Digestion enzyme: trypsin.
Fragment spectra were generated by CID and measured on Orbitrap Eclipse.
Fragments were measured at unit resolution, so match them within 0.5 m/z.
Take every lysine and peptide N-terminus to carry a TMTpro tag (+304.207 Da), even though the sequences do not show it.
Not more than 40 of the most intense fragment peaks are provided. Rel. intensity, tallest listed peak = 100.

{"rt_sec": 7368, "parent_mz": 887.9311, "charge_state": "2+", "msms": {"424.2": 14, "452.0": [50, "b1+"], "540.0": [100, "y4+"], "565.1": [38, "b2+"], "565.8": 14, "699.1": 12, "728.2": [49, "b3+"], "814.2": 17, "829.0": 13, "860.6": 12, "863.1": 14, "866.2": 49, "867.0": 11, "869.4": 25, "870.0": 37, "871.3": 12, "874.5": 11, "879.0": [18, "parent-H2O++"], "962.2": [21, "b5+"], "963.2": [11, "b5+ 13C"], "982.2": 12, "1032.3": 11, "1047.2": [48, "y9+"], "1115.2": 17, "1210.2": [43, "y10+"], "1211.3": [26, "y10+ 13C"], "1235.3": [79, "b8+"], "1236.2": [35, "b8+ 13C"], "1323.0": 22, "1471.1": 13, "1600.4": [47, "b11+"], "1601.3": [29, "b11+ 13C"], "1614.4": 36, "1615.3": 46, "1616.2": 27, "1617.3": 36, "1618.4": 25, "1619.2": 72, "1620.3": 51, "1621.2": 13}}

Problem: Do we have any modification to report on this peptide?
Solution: Negative.

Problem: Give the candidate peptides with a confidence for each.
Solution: {"FIYYATGDSYDR": "99%"}